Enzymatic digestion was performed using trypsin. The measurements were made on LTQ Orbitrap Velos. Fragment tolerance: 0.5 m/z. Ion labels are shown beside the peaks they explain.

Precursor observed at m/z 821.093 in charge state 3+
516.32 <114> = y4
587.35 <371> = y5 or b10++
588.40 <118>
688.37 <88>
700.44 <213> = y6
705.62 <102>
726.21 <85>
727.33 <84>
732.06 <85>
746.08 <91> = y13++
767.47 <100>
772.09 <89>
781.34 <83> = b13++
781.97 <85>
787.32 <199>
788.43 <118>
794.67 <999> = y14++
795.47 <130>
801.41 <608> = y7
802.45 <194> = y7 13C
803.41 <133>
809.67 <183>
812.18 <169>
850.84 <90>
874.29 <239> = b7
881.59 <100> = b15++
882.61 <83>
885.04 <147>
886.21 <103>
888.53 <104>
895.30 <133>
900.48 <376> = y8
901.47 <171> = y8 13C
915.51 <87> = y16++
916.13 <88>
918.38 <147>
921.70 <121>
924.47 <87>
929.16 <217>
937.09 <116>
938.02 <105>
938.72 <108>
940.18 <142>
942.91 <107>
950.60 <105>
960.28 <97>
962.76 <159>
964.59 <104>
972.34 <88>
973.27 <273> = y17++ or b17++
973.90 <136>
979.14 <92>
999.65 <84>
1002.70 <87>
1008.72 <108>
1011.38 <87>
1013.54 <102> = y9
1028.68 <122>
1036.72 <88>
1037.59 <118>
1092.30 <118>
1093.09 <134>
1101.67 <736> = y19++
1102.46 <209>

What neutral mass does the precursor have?
The expression (m/z − 1.00728) × 3 evaluates to 2460.257 Da.

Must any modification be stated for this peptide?
No reportable modification.

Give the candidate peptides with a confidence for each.
1. MQEQDEIPSDKFLVTLADLLR [very high, 99%]

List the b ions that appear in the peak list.
b7, b13 and b15.

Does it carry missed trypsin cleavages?
1 in total, after K11.